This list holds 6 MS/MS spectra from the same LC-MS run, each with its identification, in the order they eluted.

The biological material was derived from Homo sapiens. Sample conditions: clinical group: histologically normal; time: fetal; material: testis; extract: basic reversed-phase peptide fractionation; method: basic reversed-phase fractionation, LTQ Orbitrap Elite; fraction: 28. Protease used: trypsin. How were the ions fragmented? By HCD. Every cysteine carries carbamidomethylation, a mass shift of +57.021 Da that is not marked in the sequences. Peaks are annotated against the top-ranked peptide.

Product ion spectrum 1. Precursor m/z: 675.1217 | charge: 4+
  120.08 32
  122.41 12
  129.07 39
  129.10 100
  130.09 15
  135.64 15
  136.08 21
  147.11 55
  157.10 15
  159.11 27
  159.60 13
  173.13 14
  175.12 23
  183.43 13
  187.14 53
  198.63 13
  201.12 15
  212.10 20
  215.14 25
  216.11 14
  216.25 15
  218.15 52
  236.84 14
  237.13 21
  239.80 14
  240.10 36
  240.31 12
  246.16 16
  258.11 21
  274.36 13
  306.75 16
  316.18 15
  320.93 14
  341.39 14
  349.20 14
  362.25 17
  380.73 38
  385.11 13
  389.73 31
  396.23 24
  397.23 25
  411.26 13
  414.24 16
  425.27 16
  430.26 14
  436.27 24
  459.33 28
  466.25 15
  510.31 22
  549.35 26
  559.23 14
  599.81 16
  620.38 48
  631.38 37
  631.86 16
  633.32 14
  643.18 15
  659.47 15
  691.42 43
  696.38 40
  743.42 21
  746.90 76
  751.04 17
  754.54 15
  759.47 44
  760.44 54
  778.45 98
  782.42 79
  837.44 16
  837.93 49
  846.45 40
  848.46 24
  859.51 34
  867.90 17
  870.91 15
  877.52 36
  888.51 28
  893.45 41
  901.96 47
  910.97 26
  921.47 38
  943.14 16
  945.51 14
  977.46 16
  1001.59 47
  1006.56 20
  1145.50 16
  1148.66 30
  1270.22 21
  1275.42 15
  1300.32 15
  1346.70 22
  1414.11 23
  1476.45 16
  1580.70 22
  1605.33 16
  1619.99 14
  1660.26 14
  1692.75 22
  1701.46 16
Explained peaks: 147.11 y1+ +K, 218.15 y2+ +A, 459.33 y4+ +KI, 631.38 y6+ +GD, 316.18 y6++, 759.47 y7+ +K, 888.51 y8+ +E, 1001.59 y9+ +L, 1148.66 y10+ +F, 631.86 y11++ +N, 696.38 y12++ +E, 746.90 y13++ +T, 782.42 y14++ +A, 846.45 y15++ +Q, 910.97 y16++ +E, 436.27 b4+, 549.35 b5+ +L, 620.38 b6+ +A, 691.42 b7+ +A, 778.45 b8+ +S, 389.73 b8++, 877.52 b9+ +V, 1006.56 b10+ +E, 129.10 y1-H2O+, 130.09 y1-NH3+, 201.12 y2-NH3+, 837.44 y15-H2O++, 837.93 y15-NH3++, 901.96 y16-H2O++, 760.44 b8-H2O+, 380.73 b8-H2O++, 859.51 b9-H2O+, 430.26 b9-H2O++, 237.13 internal HV, 240.10 internal EQ-H2O, 258.11 internal EQ, 120.08 immonium F
Match: KAHVLAASVEQATENFLEKGDKIAK (0.99)

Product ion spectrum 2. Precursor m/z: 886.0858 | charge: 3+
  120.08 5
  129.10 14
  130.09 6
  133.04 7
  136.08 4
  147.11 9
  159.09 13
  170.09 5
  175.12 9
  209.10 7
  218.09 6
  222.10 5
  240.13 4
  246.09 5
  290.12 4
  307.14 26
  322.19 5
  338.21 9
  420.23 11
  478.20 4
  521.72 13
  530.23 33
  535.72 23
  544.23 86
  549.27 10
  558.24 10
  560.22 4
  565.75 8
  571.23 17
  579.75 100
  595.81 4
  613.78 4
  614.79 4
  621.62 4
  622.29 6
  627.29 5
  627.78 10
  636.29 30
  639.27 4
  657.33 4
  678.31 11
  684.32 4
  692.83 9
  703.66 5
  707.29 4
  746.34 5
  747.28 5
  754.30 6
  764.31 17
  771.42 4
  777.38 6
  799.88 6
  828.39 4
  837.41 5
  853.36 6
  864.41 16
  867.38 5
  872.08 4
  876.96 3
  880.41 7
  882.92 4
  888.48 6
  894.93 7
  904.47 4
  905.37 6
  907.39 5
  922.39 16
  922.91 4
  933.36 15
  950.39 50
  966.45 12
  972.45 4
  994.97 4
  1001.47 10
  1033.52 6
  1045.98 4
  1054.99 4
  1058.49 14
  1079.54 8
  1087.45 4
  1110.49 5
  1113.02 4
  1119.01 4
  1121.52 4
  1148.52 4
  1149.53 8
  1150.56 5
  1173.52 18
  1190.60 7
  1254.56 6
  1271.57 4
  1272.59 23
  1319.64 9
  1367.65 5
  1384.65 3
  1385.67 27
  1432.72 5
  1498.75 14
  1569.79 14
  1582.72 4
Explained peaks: 147.11 y1+ +K, 307.14 y2+ +C, 420.23 y3+ +L, 549.27 y4+ +E, 678.31 y5+ +E, 777.38 y6+ +V, 864.41 y7+ +S, 1001.47 y8+ +H, 1058.49 y9+ +G, 1173.52 y10+ +D, 1272.59 y11+ +V, 1385.67 y12+ +I, 1498.75 y13+ +I, 1569.79 y14+ +A, 560.22 b4+, 707.29 b5+ +F, 764.31 b6+ +G, 950.39 b7+ +W, 1087.45 b8+ +H, 544.23 b8++, 579.75 b9++ +A, 1271.57 b10+ +I, 636.29 b10++, 1384.65 b11+ +I, 692.83 b11++, 799.88 b13++ +VD, 828.39 b14++ +G, 1119.01 b19++, 129.10 y1-H2O+, 130.09 y1-NH3+, 290.12 y2-NH3+, 747.28 b6-NH3+, 933.36 b7-NH3+, 535.72 b8-NH3++, 571.23 b9-NH3++, 627.29 b10-H2O++, 627.78 b10-NH3++, 684.32 b11-NH3++, 1045.98 b18-NH3++, 1110.49 b19-NH3++, 922.39 a7+, 880.41 parent-NH3+++, 209.10 internal HA, 322.19 internal HAI, 120.08 immonium F, 133.04 immonium C(cam), 159.09 immonium W
Match: (+43.01)-RCEAFGWHAIIVDGHSVEELCK (0.99)

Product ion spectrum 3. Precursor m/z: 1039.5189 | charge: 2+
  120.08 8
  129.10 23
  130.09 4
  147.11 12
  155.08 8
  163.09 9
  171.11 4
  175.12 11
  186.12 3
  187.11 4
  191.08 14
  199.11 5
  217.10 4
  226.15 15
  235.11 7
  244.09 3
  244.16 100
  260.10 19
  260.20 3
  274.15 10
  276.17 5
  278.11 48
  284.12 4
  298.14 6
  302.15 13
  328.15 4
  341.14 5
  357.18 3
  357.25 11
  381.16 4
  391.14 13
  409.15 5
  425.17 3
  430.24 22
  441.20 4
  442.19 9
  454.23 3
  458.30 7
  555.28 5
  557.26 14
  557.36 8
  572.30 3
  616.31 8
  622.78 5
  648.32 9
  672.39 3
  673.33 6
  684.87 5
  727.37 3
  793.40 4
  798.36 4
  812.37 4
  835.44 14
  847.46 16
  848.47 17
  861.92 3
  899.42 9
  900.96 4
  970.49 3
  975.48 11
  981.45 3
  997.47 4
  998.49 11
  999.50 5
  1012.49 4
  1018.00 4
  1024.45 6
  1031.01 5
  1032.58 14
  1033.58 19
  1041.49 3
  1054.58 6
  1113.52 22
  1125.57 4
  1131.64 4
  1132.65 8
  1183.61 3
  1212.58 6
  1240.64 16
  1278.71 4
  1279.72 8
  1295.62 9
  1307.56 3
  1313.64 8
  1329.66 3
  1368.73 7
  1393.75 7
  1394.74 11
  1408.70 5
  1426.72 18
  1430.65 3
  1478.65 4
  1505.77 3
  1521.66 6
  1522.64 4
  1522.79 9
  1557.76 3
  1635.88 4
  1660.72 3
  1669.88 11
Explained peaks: 147.11 y1+ +K, 244.16 y2+ +P, 357.25 y3+ +L, 458.30 y4+ +T, 557.36 y5+ +V, 672.39 y6+ +D, 1054.58 y10+, 1183.61 y11+ +E, 1240.64 y12+ +G, 1368.73 y13+ +K, 684.87 y13++, 1669.88 y16+ +PGF, 835.44 y16++, 900.96 y17++ +M, 191.08 b1+ +(+43.01)-F, 278.11 b2+ +S, 409.15 b3+ +M, 1024.45 b9+, 1307.56 b12+ +GPE, 1521.66 b14+ +VD, 129.10 y1-H2O+, 130.09 y1-NH3+, 226.15 y2-H2O+, 260.10 b2-H2O+, 391.14 b3-H2O+, 163.09 a1+, 381.16 a3+, 1031.01 parent-NH3++, 155.08 internal PG, 186.12 internal KG, 244.09 internal GEG, 276.17 internal FK, 284.12 internal EGP, 302.15 internal PGF, 341.14 internal GEGP, 430.24 internal PGFK, 441.20 internal PEVD, 616.31 internal PGFKGE, 120.08 immonium F
Match: (+43.01)-FSMPGFKGEGPEVDVTLPK (0.99)

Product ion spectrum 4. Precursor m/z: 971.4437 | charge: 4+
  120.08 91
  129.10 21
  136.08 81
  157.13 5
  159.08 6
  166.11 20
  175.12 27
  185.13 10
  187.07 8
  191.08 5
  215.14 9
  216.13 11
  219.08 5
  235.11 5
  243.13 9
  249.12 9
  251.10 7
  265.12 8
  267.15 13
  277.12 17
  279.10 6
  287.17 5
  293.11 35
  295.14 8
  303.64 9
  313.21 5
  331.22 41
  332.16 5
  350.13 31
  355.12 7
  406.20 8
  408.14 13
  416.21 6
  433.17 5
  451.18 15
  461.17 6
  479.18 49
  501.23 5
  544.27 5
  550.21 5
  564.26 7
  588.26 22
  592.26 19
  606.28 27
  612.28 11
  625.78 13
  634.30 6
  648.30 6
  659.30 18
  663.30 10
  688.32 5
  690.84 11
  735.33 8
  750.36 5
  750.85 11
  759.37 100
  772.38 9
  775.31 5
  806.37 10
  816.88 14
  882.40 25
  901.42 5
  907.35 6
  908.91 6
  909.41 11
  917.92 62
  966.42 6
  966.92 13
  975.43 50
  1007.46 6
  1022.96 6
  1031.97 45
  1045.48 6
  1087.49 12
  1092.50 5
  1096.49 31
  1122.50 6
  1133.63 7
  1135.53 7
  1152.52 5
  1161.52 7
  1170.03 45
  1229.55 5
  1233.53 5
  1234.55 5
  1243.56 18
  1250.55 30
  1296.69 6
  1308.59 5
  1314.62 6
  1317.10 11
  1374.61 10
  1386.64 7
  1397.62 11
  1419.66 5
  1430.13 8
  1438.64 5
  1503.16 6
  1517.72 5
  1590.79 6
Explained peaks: 175.12 y1+ +R, 331.22 y2+ +R, 166.11 y2++, 606.28 y4+ +CD, 303.64 y4++, 634.30 y10++, 690.84 y11++ +L, 1517.72 y12+ +H, 759.37 y12++, 816.88 y13++ +D, 882.40 y14++ +M, 917.92 y15++ +A, 612.28 y15+++, 975.43 y16++ +D, 1031.97 y17++ +L, 688.32 y17+++, 1096.49 y18++ +E, 1170.03 y19++ +F, 1243.56 y20++ +F, 1317.10 y21++ +F, 1374.61 y22++ +D, 1438.64 y23++ +Q, 1503.16 y24++ +E, 187.07 b2+ +AD, 350.13 b3+ +Y, 479.18 b4+ +E, 592.26 b5+ +I, 663.30 b6+ +A, 1007.46 b9+ +SKE, 1135.53 b10+ +Q, 1250.55 b11+ +D, 625.78 b11++, 1397.62 b12+ +F, 1308.59 b22++, 313.21 y2-H2O+, 588.26 y4-H2O+, 775.31 y6-NH3+, 1122.50 y9-NH3+, 750.36 y12-H2O++, 750.85 y12-NH3++, 908.91 y15-H2O++, 909.41 y15-NH3++, 966.42 y16-H2O++, 1022.96 y17-H2O++, 1087.49 y18-H2O++, 1161.52 y19-NH3++, 1234.55 y20-H2O++, 1430.13 y23-NH3++, 461.17 b4-H2O+, 1233.53 b11-NH3+, 159.08 a2+, 451.18 a4+, 564.26 a5+, 157.13 internal IA-CO, 185.13 internal IA, 215.14 internal EI-CO, 216.13 internal SK, 235.11 internal SF, 243.13 internal EI, 249.12 internal FE-CO, 251.10 internal DY-CO, 265.12 internal YE-CO, 267.15 internal FF-CO, 277.12 internal FE, 279.10 internal DY, 287.17 internal ASK, 293.11 internal YE, 295.14 internal FF, 406.20 internal YEI, 408.14 internal DYE, 416.21 internal ASKE, 501.23 internal KEQD, 120.08 immonium F, 136.08 immonium Y, 966.92 y16-H2O++ isotope
Match: ADYEIASKEQDFFFELDAMDHLQSFIADCDRR (0.99)

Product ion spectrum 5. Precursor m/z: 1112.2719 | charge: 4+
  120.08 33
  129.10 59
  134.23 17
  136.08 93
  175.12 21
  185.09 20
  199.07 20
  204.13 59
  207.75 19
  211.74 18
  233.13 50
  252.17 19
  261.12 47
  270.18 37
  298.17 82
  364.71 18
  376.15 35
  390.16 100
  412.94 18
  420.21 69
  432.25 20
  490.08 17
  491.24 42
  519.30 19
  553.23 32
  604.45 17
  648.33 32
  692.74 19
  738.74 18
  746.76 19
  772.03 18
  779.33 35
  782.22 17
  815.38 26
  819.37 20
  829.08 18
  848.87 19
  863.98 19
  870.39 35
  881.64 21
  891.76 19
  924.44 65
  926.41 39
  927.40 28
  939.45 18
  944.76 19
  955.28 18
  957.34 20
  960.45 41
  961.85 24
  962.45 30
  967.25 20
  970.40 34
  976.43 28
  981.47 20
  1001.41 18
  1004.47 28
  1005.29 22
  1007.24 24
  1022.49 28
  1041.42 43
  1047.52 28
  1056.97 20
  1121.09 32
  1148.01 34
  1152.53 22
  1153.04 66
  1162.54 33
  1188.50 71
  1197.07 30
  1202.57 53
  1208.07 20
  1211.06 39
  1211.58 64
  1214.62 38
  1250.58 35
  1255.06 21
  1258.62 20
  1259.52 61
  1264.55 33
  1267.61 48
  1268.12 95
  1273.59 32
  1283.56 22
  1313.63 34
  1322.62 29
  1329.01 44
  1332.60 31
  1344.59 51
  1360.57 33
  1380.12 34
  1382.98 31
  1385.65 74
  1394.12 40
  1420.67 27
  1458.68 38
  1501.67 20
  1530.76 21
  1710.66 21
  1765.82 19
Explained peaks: 204.13 y2+ +GK, 420.21 y4+ +SE, 491.24 y5+ +A, 779.33 y7+ +CQ, 390.16 y7++, 926.41 y8+ +F, 1041.42 y9+ +D, 1188.50 y10+ +F, 1259.52 y11+ +A, 1360.57 y12+ +T, 960.45 b16++, 1211.06 b21++, 1267.61 b22++ +L, 129.10 y1-H2O+, 1255.06 y22-H2O++, 1152.53 b20-H2O++, 1153.04 b20-NH3++, 1202.57 b21-NH3++, 1258.62 b22-H2O++, 553.23 internal PYEY, 120.08 immonium F, 136.08 immonium Y
Match: SDECKAEIELFVNRLDSVESVLPYEYTAFDFCQASEGK (0.90)

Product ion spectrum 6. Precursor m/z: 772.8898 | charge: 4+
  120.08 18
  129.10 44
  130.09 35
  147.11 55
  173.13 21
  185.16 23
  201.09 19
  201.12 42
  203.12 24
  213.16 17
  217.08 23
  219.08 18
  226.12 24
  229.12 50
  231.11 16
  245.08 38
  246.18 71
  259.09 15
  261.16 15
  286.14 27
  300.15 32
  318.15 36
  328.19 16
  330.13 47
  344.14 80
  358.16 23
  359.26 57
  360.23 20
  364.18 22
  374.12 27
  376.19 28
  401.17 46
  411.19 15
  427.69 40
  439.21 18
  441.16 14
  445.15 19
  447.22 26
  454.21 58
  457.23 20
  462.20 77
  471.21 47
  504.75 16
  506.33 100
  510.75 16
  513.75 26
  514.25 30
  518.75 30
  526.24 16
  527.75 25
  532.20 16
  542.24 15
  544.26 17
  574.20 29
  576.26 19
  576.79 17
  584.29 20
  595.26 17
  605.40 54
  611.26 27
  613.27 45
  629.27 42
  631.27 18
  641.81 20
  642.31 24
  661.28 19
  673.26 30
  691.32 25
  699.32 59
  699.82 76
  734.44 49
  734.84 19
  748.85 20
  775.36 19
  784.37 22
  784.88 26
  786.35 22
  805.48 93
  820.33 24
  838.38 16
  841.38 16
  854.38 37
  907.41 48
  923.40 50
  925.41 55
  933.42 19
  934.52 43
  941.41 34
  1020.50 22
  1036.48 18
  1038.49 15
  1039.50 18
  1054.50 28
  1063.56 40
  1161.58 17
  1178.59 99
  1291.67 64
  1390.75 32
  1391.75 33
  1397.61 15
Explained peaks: 147.11 y1+ +K, 246.18 y2+ +V, 359.26 y3+ +I, 506.33 y4+ +F, 605.40 y5+ +V, 734.44 y6+ +E, 805.48 y7+ +A, 934.52 y8+ +E, 1063.56 y9+ +E, 1178.59 y10+ +D, 1291.67 y11+ +L, 1390.75 y12+ +V, 318.15 b3+ +VM(+15.99)A, 542.24 b5+ +HS, 629.27 b6+ +S, 854.38 b8+ +PQ, 427.69 b8++, 941.41 b9+ +S, 471.21 b9++, 1054.50 b10+ +I, 527.75 b10++, 584.29 b11++ +L, 641.81 b12++ +D, 699.32 b13++ +D, 748.85 b14++ +V, 784.37 b15++ +A, 129.10 y1-H2O+, 130.09 y1-NH3+, 611.26 b6-H2O+, 923.40 b9-H2O+, 462.20 b9-H2O++, 1036.48 b10-H2O+, 518.75 b10-H2O++, 775.36 b15-H2O++, 841.38 b16-NH3++, 173.13 internal SI-CO, 185.16 internal VL-CO, 201.09 internal EA, 201.12 internal SI, 203.12 internal MV-CO, 213.16 internal VL, 217.08 internal DE-CO, 219.08 internal M(+15.99)A, 226.12 internal PQ, 229.12 internal LD, 231.11 internal MV, 245.08 internal DE, 259.09 internal EE, 261.16 internal FI, 286.14 internal DVA, 300.15 internal AEV, 328.19 internal VLD, 330.13 internal DDV, 344.14 internal LDD, 358.16 internal LDE, 360.23 internal VFI, 374.12 internal DEE, 376.19 internal EVF, 401.17 internal DDVA, 445.15 internal DEEA, 447.22 internal AEVF, 457.23 internal ILDD, 120.08 immonium F, 642.31 b12++ isotope, 699.82 b13++ isotope, 784.88 b15++ isotope, 1391.75 y12+ isotope
Match: VM(+15.99)AHSSPQSILDDVAMVLDEEAEVFIVK (0.99)